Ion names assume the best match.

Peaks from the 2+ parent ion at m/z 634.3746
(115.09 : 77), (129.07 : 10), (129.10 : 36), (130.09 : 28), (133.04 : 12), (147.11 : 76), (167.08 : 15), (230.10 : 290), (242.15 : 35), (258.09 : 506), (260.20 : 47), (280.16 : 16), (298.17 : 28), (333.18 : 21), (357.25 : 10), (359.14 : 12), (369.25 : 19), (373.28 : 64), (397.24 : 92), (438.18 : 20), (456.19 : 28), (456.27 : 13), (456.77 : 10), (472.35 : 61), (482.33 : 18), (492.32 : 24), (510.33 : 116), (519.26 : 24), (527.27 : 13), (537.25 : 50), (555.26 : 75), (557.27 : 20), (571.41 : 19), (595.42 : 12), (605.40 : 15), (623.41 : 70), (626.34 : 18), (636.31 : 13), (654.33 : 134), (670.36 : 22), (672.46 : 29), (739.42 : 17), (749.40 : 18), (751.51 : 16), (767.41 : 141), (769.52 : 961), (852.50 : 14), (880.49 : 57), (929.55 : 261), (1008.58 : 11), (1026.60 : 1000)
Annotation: 147.11: y(1) | 260.20: y(2) | 373.28: y(3) | 472.35: y(4) | 571.41: y(5) | 672.46: y(6) | 769.52: y(7) | 929.55: y(8) | 1026.60: y(9) | 129.07: b(2) | 242.15: b(3) | 129.10: y(1)-H2O | 130.09: y(1)-NH3 | 751.51: y(7)-H2O | 456.27: y(8)-H2O++ | 1008.58: y(9)-H2O | 230.10: int. PC(+57.02)-CO | 258.09: int. PC(+57.02) | 280.16: int. PTV-H2O | 298.17: int. PTV | 359.14: int. C(+57.02)PT | 397.24: int. PTVV | 456.19: int. PC(+57.02)PT | 510.33: int. PTVVL | 555.26: int. PC(+57.02)PTV | 623.41: int. PTVVLL | 654.33: int. PC(+57.02)PTVV | 133.04: immonium C(cam)
Assignment: AGIPC(+57.02)PTVVLLK
How sure: 99%
Calculated mass: 1266.7370 Da | Intensity explained: 86% | Backbone bonds with an ion: 10 of 11 | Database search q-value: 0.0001 | Measured neutral mass: 1266.735 Da | Order not fixed by the main ion series: A1-G2

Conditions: The sample: material: cells. The digestion used trypsin. The spectra were recorded on Orbitrap Fusion Lumos.